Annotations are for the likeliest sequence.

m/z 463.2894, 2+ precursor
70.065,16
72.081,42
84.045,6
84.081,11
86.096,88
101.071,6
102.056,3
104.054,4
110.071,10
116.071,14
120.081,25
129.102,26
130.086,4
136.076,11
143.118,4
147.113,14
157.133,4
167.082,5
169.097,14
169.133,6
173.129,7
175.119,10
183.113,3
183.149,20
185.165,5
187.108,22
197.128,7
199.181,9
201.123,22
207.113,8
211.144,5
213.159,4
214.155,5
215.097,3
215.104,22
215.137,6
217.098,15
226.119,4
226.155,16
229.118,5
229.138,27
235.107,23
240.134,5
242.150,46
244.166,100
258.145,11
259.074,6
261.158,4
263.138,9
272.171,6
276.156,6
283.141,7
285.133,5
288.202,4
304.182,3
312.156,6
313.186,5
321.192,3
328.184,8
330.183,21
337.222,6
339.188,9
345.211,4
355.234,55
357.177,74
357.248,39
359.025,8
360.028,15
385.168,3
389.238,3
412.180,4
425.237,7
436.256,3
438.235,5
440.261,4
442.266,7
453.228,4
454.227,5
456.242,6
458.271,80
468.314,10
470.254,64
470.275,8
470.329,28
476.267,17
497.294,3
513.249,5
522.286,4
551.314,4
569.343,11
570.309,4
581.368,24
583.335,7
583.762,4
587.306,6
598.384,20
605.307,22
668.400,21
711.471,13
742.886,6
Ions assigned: {"immonium P": 70.065, "immonium V": 72.081, "immonium Q-NH3": 84.045, "immonium K-NH3": 84.081, "immonium L/I": 86.096, "immonium Q": 101.071, "y1-H2O": 129.102, "y1-NH3": 130.086, "y1": 147.113, "a2": 187.108, "b2": 215.104, "y2-H2O": 226.155, "y2": 244.166, "b3": 328.184, "int(LQI)": 355.234, "int(DLQ)": 357.177, "y3": 357.248, "b4-H2O": 438.235, "b4": 456.242, "int(LQIL)": 468.314, "int(DLQI)": 470.254, "y4": 470.329, "b5-H2O": 551.314, "y5-NH3": 581.368, "y5": 598.384, "y6": 711.471}
Best hit: VDLQILPK
How sure: 0.99
PTMs: none
Elemental formula: C43H76N10O12
Calculated mass: 924.5644 Da
Intensity explained: 50%
Backbone bonds with an ion: 6 of 7
Organism: Mus musculus
Cleavage: one end was not made by the enzyme

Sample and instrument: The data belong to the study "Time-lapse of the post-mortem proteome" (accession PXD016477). Species sampled: Mus musculus. Sample details: strain: CBB6F1; material: mandible (dentary); genotype: wild type; treatment: post-mortem at 21 °C; time: 24 h post-mortem. Peptides were generated by digestion with trypsin. The measurements were made on Q Exactive.